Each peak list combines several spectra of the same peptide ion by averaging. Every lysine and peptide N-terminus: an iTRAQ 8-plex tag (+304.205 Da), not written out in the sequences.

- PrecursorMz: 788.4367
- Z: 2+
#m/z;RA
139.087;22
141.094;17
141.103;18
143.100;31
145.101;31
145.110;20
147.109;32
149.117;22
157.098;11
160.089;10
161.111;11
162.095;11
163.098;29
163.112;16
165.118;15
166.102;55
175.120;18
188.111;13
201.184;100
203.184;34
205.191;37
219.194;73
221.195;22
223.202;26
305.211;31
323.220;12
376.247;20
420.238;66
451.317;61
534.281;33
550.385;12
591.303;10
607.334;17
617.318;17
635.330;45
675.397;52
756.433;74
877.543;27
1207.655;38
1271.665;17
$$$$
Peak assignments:
305.211  tag ion
420.238  b1+
451.317  y1+
534.281  b2+
550.385  y2+
607.334  a3+
617.318  b3-H2O+
635.330  b3+
756.433  prec-CH4SO++
877.543  y5-CH4SO+
Match: DNTPM[Oxidation]FVK
Certainty: very strong, 99%
PTMs: oxidation on M5
Calculated mass: 1574.8588 Da
Backbone bonds with an ion: 5 of 7
Organism: Escherichia coli
Residues the ladder does not order: P4-F6

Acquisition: Biological source: Escherichia coli. Fragmentation method: HCD.